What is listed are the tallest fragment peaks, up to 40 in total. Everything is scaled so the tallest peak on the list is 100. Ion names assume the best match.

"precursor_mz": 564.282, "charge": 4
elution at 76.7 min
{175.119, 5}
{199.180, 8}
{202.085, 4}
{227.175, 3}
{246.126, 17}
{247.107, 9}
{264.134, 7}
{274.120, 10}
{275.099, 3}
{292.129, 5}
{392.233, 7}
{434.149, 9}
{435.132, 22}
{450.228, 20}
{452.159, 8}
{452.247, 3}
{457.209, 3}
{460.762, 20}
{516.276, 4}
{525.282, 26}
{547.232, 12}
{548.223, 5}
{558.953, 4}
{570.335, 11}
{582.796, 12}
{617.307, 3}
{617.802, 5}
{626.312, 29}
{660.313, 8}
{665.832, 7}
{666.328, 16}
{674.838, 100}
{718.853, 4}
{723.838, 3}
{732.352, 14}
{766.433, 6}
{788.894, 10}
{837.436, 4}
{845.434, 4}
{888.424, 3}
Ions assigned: 175.119 = y1 +R | 570.335 = y5 | 392.233 = y7^2+ +GR | 460.762 = y8^2+ +H | 525.282 = y9^2+ +E | 582.796 = y10^2+ +D | 626.312 = y11^2+ +S | 674.838 = y12^2+ +P | 450.228 = y12^3+ | 732.352 = y13^2+ +D | 788.894 = y14^2+ +L | 845.434 = y15^2+ +I | 292.129 = b2 +QY | 452.159 = b3 +C(+57.02) | 766.433 = y7-NH3 | 452.247 = y8-NH3^2+ | 516.276 = y9-H2O^2+ | 617.307 = y11-H2O^2+ | 617.802 = y11-NH3^2+ | 665.832 = y12-H2O^2+ | 666.328 = y12-NH3^2+ | 723.838 = y13-NH3^2+ | 274.120 = b2-H2O | 275.099 = b2-NH3 | 434.149 = b3-H2O | 435.132 = b3-NH3 | 547.232 = b4-H2O | 660.313 = b5-H2O | 888.424 = b7-H2O | 264.134 = a2 | 199.180 = internal-II-CO | 227.175 = internal-II
Likeliest peptide: QYC(+57.02)IILDPSDEHGRPQLGR (secure, 99%)
Mods: carbamidomethylation on C3 | Calculated mass: 2253.0960 Da | Matched intensity: 89% | Bonds covered: 13 of 18 | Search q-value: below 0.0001 | Order not shown by the fragments: Q1-Y2, G13-R14, P15-G18

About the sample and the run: The sample comes from Mytilus edulis. The sample: material: digestive gland mitochondria; extract: phosphoprotein enrichment; treatment: normoxic control. The proteins underwent trypsin digestion. Mass spectrometer: Q Exactive.